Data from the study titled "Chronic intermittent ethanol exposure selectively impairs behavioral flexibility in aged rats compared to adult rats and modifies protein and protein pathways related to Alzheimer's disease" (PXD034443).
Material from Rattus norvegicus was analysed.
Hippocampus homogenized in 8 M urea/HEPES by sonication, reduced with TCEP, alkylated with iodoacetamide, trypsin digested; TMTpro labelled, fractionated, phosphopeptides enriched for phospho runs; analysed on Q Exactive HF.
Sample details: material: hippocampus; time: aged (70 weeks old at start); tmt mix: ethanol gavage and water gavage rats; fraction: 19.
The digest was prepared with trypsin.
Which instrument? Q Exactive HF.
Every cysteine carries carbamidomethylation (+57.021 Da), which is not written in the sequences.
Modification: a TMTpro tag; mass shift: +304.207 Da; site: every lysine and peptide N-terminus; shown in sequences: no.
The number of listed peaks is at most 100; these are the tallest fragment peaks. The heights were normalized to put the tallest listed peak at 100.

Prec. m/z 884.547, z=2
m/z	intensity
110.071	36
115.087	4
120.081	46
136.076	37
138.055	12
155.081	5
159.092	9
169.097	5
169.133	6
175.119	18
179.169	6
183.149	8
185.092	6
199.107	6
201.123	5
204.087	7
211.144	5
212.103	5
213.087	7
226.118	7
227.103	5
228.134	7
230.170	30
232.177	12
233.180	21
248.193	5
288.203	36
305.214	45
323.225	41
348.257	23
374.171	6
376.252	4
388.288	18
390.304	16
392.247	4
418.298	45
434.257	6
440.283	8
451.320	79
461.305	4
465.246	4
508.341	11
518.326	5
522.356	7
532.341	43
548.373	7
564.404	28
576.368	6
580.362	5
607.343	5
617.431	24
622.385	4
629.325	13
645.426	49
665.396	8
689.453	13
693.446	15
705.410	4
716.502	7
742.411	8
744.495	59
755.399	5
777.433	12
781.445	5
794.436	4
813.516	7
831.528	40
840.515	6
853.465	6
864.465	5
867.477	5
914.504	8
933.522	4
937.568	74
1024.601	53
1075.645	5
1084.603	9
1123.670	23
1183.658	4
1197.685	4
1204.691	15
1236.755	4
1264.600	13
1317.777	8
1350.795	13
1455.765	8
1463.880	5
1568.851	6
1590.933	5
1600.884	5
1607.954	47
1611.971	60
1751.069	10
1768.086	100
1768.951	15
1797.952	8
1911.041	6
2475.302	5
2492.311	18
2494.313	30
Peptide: LNIVSPFELK
ID confidence: high
Theoretical neutral mass: 1767.0792 Da; Bond coverage: 9 of 9; Precursor neutral mass: 1767.079 Da
Ions assigned:
451.320,y1 +K
564.404,y2 +L
693.446,y3 +E
840.515,y4 +F
937.568,y5 +P
1024.601,y6 +S
1123.670,y7 +V
1236.755,y8 +I
1350.795,y9 +N
418.298,b1 +L
532.341,b2 +N
645.426,b3 +I
744.495,b4 +V
831.528,b5 +S
1075.645,b7 +PF
1204.691,b8 +E
1317.777,b9 +L
813.516,b5-H2O
390.304,a1
617.431,a3
716.502,a4
1768.086,parent
374.171,int. PFE
120.081,imm(F)
305.214,whole tag